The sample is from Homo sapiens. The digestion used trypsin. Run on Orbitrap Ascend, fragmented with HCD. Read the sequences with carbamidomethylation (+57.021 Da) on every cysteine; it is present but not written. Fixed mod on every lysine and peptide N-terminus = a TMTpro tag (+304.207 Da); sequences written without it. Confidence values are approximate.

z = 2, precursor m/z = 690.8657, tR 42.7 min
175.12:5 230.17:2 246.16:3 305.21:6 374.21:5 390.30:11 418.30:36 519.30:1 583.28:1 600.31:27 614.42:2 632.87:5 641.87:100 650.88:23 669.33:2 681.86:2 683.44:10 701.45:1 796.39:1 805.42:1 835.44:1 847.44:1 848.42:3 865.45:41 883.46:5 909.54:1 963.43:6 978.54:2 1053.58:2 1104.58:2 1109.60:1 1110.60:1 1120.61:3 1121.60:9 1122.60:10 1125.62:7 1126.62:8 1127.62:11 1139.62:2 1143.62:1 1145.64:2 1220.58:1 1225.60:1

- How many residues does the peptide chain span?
  Its length is 9 residues.

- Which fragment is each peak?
  y1 175.12; y2 246.16; intact tag 305.21; y3 374.21; a1 390.30; b1 418.30; y5-17 583.28; y5 600.31; b3 614.42; parent-98(2+) 641.87; y6-98 669.33; parent-18(2+) 681.86; b4-98 683.44; y8-98 865.45; b6-98 909.54; y8 963.43

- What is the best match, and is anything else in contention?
    IPVS(ph)PEQAR	99%

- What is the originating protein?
  Actin-related protein 8 (ACTR8, Q9H981), residues 129 to 137.

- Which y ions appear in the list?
  y1, y2, y3, y5 and y8.

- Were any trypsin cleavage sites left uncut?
  None present.

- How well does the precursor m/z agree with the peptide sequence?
  Against the calculated m/z of 690.8640, the error is +2.4 ppm.